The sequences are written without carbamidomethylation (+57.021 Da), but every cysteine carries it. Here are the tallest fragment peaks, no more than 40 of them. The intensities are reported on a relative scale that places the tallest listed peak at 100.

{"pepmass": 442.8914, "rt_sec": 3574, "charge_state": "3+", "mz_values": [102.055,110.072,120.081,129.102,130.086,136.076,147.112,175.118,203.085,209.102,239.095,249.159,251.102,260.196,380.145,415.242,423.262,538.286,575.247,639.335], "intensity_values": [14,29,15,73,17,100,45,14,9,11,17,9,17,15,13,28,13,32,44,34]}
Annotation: [(147.112, "y1"), (260.196, "y2"), (423.262, "y3"), (538.286, "y4"), (639.335, "y5"), (575.247, "b5"), (129.102, "y1-H2O"), (130.086, "y1-NH3"), (203.085, "internal-MA"), (380.145, "internal-TDY"), (102.055, "imm E"), (136.076, "imm Y")]
Leading candidate: KMAEDLTDYLK (prob. 99%)
PTMs: none; Monoisotopic mass: 1325.6537 Da; Mass error: -1.0 ppm; Cleavages seen: 6 of 10; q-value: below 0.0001; Protein: UvrABC system protein B (uvrB, Q8CWX7); Protein positions: 461-471; Taxon: Streptococcus mutans; Measured neutral mass: 1325.652 Da

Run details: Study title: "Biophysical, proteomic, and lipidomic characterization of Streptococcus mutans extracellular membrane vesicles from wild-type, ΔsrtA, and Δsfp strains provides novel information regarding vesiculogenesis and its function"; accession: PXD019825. The sample originates from Streptococcus mutans serotype C. Sample details: material: cytoplasmic membrane; medium: Terleckyj defined medium; genotype: srtA deletion. Peptides were produced with trypsin as the protease. Mass spectrometer: Q Exactive HF.